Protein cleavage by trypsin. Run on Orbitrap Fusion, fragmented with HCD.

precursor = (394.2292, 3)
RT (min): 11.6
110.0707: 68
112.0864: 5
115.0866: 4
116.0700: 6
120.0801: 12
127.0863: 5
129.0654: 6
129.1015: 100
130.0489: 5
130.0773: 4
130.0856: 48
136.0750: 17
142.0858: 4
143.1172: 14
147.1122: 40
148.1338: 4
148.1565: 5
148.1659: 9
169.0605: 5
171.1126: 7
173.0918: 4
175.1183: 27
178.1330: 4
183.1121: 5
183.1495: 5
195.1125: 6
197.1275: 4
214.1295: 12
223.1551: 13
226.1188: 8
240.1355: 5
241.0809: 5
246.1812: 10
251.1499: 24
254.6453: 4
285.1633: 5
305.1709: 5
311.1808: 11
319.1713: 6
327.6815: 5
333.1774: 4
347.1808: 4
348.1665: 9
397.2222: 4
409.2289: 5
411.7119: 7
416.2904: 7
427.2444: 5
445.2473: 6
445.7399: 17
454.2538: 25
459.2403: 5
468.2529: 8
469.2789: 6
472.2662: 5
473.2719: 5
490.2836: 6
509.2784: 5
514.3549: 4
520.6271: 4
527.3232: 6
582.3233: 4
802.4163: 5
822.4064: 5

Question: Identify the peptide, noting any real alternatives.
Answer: HLKEEQGLVK
Confidence: 0.99

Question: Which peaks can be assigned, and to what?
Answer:
147.1122  y1
246.1812  y2
416.2904  y4
802.4163  y7
251.1499  b2
254.6453  b4^2
319.1713  b5^2
822.4064  b7
411.7119  b7^2
468.2529  b8^2
129.1015  y1-18
130.0856  y1-17
527.3232  y5-17
490.2836  b4-18
459.2403  b8-18^2
509.2784  b9-17^2
223.1551  a2
110.0707  imm(H)

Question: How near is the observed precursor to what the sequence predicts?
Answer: The calculated value is m/z 394.2277, and the resulting error is +3.9 ppm.

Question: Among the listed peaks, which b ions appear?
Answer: b2, b4, b5, b7 and b8.

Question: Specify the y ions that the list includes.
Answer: y1, y2, y4 and y7.